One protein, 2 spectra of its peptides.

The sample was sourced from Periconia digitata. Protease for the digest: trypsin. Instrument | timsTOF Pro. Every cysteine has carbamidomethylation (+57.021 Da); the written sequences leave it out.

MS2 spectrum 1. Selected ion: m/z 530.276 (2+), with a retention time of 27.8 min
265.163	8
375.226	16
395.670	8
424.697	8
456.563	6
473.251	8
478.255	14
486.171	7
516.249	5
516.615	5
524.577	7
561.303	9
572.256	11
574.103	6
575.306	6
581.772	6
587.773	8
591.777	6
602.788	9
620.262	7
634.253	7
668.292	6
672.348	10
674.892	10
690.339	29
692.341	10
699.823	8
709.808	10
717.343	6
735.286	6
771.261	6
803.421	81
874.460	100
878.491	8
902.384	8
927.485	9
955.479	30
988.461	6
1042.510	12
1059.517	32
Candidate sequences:
1) NAALEWIDK - very strong
Interpreted peaks: 561.303 is y4, 690.339 is y5, 803.421 is y6, 874.460 is y7, 473.251 is y8²⁺, 927.485 is y8-H2O, 668.292 is b6-NH3

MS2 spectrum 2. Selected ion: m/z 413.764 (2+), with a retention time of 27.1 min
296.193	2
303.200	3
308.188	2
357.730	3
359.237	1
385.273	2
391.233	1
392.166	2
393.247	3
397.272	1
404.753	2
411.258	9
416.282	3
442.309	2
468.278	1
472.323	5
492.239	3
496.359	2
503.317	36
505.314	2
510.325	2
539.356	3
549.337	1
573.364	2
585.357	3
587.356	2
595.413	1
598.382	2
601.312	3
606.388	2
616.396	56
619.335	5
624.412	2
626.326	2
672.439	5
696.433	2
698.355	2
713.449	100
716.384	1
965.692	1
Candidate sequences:
1) LPLSLVGK - strong
Interpreted peaks: 303.200 is y3, 416.282 is y4, 503.317 is y5, 616.396 is y6, 713.449 is y7, 411.258 is b4, 598.382 is y6-H2O, 696.433 is y7-NH3, 393.247 is b4-H2O, 510.325 is internal PLSLV

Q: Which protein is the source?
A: Thioredoxin domain-containing protein (PDIGIT_LOCUS10218, A0A9W4UJH7).

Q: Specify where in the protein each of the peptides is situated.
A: LPLSLVGK (390-397), NAALEWIDK (496-504).

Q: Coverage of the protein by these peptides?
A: That is 17 of 690 residues, so 2%.